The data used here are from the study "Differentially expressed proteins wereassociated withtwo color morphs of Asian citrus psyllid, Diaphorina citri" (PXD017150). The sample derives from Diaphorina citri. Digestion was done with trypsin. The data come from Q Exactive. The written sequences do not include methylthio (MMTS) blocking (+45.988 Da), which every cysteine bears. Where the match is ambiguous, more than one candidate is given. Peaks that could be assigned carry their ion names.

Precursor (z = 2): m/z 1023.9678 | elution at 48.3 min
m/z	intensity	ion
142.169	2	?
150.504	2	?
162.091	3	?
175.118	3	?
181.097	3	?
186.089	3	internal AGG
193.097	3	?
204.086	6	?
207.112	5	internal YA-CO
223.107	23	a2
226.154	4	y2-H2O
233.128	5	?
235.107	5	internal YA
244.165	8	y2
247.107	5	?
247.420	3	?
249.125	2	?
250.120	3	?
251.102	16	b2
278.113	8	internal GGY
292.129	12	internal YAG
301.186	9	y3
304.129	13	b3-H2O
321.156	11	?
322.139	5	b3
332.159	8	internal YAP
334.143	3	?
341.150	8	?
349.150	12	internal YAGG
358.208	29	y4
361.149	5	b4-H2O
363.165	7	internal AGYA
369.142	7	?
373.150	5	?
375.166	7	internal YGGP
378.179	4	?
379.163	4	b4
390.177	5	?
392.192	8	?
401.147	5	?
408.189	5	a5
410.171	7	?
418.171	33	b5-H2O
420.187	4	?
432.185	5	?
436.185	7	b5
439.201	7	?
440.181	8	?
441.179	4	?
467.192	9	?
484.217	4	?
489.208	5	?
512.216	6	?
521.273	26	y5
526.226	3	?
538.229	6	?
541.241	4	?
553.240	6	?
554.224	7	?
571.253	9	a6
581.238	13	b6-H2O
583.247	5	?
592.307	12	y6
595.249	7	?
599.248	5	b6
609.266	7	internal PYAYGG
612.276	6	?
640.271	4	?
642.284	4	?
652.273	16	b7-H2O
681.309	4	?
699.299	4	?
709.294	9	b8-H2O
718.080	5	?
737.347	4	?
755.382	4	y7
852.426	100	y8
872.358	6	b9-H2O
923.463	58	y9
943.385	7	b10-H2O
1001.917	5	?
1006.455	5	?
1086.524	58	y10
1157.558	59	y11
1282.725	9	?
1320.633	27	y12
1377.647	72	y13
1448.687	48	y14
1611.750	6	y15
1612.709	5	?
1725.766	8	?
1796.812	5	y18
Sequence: SYAGGYAGYAYAPYAYGGPK (99%)
Modified residues: none
Elemental formula: C98H127N21O28
Monoisotopic mass: 2045.9159 Da
Error: +2.5 ppm
Share of listed intensity explained: 75%
Cleavages seen: 17 of 19
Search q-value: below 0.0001
Protein match: Cuticle protein 12.5-like (LOC103520723, A0A3Q0JK44)
Protein positions: 134-153
Order not shown by the fragments: S1-Y2, P19-K20